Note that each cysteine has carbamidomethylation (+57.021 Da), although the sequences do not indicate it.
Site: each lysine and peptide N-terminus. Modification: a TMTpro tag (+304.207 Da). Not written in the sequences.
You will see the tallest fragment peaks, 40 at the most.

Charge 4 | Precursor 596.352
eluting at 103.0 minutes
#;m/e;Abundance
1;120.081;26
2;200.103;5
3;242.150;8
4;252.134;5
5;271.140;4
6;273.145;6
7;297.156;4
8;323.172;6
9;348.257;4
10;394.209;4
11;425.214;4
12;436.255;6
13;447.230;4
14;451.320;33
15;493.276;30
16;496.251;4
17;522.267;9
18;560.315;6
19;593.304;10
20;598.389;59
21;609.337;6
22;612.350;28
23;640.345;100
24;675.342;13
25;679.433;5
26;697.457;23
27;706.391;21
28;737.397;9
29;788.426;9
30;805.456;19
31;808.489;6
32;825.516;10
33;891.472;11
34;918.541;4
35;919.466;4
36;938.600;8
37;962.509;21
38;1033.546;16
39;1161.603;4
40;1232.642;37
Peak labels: 451.320 = y1, 598.389 = y2, 697.457 = y3, 825.516 = y4, 938.600 = y5, 436.255 = b1, 493.276 = b2, 640.345 = b3, 737.397 = b4, 891.472 = b6, 962.509 = b7, 1033.546 = b8, 1161.603 = b9, 1232.642 = b10, 808.489 = y4-NH3, 612.350 = a3, 200.103 = internal AQ, 242.150 = internal LQ, 252.134 = internal PPG, 271.140 = internal AAQ, 297.156 = internal PGAA, 323.172 = internal PPGA, 394.209 = internal PPGAA, 425.214 = internal PGAAQ, 496.251 = internal PGAAQA, 522.267 = internal PPGAAQ, 120.081 = imm. F
Proposed peptide: MGFPPGAAQALVLQVFK
Confidence in the match: 0.99
Modified residues: only the fixed ones | Calculated monoisotopic mass: 2381.3790 Da | Share of listed intensity explained: 81% | Cleavages seen: 14 of 16 | Neutral mass: 2381.379 Da | Stretches of unproven order: P5-G6, L11-V12

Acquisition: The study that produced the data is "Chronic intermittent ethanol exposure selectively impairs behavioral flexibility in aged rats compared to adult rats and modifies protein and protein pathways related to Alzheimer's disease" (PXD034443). This sample is of Rattus norvegicus origin. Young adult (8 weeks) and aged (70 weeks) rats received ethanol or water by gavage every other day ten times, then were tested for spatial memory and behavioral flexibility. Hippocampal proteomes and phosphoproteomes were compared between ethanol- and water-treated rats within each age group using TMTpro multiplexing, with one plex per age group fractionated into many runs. The sample: material: hippocampus; time: aged (70 weeks old at start); tmt mix: ethanol gavage and water gavage rats; fraction: 3. enzyme=trypsin. Data were collected on Q Exactive HF.